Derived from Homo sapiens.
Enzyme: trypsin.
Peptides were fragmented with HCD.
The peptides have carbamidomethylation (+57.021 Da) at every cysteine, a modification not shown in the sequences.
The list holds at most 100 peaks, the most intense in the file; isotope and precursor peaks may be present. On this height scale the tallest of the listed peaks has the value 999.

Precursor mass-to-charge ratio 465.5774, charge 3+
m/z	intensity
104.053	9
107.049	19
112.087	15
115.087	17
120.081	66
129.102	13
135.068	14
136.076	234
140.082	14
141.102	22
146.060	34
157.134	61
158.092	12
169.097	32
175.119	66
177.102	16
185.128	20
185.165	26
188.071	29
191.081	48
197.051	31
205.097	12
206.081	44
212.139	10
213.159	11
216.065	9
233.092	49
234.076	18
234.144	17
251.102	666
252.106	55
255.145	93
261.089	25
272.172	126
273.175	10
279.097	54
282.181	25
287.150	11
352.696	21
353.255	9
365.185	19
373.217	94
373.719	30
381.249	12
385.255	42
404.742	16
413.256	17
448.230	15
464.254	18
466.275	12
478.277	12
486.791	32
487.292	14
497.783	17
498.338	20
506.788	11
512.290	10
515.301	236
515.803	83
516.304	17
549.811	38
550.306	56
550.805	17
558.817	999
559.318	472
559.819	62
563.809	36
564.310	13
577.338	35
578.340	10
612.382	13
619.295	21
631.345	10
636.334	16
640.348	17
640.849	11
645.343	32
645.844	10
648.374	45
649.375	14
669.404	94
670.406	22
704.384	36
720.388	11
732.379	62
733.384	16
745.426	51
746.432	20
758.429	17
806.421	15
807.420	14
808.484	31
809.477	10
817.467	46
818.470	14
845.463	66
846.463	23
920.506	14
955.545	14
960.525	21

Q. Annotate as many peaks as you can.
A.
175.119: y1 +R
272.172: y2 +P
385.255: y3 +I
498.338: y4 +I
612.382: y5 +N
669.404: y6 +G
413.256: y7^2+ +R
486.791: y8^2+ +F
515.301: y9^2+ +G
558.817: y10^2+ +S
640.348: y11^2+ +Y
279.097: b2 +DY
158.092: y1-NH3
255.145: y2-NH3
808.484: y7-NH3
404.742: y7-NH3^2+
955.545: y8-NH3
478.277: y8-NH3^2+
506.788: y9-NH3^2+
549.811: y10-H2O^2+
550.306: y10-NH3^2+
631.345: y11-H2O^2+
261.089: b2-H2O
251.102: a2
177.102: int. GF-CO
205.097: int. GF
448.230: int. SGFR
112.087: immonium R-NH3
120.081: immonium F
136.076: immonium Y
252.106: a2 isotope
273.175: y2 isotope
487.292: y8^2+ isotope
515.803: y9^2+ isotope
516.304: y9^2+ 2nd isotope
550.805: y10-NH3^2+ isotope
559.318: y10^2+ isotope
559.819: y10^2+ 2nd isotope
640.849: y11^2+ isotope
670.406: y6 isotope

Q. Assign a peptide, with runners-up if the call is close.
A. DYSGFRGNIIPR
Confidence: 99%
Other possibilities: n/a

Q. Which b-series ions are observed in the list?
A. b2.